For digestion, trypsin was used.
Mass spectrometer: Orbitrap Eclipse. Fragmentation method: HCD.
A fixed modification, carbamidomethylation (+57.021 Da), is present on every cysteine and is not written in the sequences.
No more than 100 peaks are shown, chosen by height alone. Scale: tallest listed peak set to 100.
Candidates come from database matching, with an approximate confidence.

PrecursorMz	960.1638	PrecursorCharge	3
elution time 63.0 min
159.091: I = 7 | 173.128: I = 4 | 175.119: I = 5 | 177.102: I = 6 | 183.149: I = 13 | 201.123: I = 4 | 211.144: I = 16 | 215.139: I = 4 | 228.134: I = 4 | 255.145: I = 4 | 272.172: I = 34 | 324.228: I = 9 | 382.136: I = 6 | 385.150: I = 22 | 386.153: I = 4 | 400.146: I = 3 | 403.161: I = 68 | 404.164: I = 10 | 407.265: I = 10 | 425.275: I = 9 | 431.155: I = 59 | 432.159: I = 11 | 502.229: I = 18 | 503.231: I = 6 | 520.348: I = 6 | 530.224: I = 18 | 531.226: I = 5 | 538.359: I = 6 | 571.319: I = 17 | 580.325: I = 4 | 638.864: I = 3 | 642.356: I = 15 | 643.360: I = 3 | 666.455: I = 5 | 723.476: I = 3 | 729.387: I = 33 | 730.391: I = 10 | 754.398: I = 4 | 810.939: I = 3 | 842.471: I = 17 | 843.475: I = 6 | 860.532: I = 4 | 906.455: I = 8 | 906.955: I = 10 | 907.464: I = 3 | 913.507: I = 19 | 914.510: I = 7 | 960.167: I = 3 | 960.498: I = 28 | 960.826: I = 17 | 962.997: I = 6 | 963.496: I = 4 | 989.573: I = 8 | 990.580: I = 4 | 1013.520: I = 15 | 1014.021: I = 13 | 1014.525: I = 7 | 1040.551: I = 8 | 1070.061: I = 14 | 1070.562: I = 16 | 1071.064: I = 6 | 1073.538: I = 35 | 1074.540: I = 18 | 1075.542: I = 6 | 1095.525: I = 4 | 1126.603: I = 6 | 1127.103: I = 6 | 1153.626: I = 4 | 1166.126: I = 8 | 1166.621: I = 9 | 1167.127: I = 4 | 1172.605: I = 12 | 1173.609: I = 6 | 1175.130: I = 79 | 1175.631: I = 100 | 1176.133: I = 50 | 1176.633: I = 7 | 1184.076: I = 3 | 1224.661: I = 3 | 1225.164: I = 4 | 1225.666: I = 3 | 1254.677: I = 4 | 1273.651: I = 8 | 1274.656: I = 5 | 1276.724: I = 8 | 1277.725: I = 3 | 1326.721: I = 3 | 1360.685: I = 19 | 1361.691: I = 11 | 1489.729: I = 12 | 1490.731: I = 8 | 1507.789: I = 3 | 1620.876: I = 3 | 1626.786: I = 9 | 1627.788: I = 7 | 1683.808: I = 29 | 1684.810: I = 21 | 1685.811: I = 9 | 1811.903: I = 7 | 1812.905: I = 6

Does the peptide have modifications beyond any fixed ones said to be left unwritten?
Yes. Reportable: cyclisation to pyroglutamate on the N-terminus.

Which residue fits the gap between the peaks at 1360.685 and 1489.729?
Measured gap 129.044 versus residue mass 129.043: a match to glutamate (E).

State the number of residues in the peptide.
27 residues.

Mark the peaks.
175.119,y1 +R
272.172,y2 +P
571.319,y5 +GLE
642.356,y6 +A
729.387,y7 +S
842.471,y8 +L
913.507,y9 +A
1073.538,y10 +C
1172.605,y11 +V
1273.651,y12 +T
1360.685,y13 +S
1489.729,y14 +E
1626.786,y15 +H
1683.808,y16 +G
1811.903,y17 +K
906.455,y17++
962.997,y18++ +L
1013.520,y19++ +T
1070.061,y20++ +L
1126.603,y21++ +L
1175.130,y22++ +P
1224.661,y23++ +V
1326.721,y25++ +GF
431.155,b4
530.224,b5 +V
255.145,y2-NH3
1166.126,y22-H2O++
403.161,a4
502.229,a5
960.167,prec+++
173.128,int TV-CO
183.149,int PL-CO
201.123,int TV
211.144,int PL
215.139,int LT
324.228,int PLL
425.275,int PLLT
538.359,int PLLTL
666.455,int PLLTLK
404.164,a4 isotope
432.159,b4 isotope
503.231,a5 isotope
531.226,b5 isotope
643.360,y6 isotope
730.391,y7 isotope
843.475,y8 isotope
906.955,y17++ isotope
907.464,y17++ 2nd isotope
914.510,y9 isotope
963.496,y18++ isotope
1014.021,y19++ isotope
1014.525,y19++ 2nd isotope
1070.562,y20++ isotope
1071.064,y20++ 2nd isotope
1074.540,y10 isotope
1075.542,y10 2nd isotope
1127.103,y21++ isotope
1166.621,y22-H2O++ isotope
1167.127,y22-H2O++ 2nd isotope
1173.609,y11 isotope
1175.631,y22++ isotope
1176.133,y22++ 2nd isotope
1176.633,y22++ 3rd isotope
1225.164,y23++ isotope
1225.666,y23++ 2nd isotope
1274.656,y12 isotope
1361.691,y13 isotope
1490.731,y14 isotope
1627.788,y15 isotope
1684.810,y16 isotope
1685.811,y16 2nd isotope
1812.905,y17 isotope

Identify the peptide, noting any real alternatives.
1. [Gln->pyro-Glu]-QDGFVPLLTLKGHESTVCALSAGLEPR (prob. 99%)